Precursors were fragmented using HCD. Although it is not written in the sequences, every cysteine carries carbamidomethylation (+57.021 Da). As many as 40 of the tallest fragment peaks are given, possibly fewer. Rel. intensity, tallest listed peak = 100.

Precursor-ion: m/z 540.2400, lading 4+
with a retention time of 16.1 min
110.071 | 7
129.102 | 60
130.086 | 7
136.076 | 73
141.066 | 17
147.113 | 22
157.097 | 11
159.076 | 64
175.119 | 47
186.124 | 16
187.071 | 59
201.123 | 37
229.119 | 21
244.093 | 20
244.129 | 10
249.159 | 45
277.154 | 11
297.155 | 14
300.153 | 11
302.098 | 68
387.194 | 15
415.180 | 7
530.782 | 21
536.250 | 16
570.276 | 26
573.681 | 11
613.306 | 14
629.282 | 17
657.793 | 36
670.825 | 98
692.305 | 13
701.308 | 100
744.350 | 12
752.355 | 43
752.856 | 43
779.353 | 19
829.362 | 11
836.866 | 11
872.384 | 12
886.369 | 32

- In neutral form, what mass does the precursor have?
  It is 2156.931 Da, since (m/z − 1.00728) × 4 gives that value.

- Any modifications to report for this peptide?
  No, none.

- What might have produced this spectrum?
  DADLADGVSGGEGKGGSDGGGSHR (prob. 0.99)

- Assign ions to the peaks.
  110.071: imm H, 129.102: internal-GV-CO, 157.097: internal-GV, 159.076: a2, 175.119: y1, 186.124: internal-GK, 187.071: b2, 201.123: internal-DL-CO, 229.119: internal-DL, 244.093: internal-ADG, 244.129: internal-GVS, 300.153: internal-ADL, 302.098: b3, 415.180: b4, 536.250: y12^2, 570.276: y6, 629.282: y14^2, 657.793: y15^2, 692.305: y16-H2O^2, 701.308: y16^2, 779.353: y18^2, 836.866: y19^2, 872.384: y20^2, 886.369: y10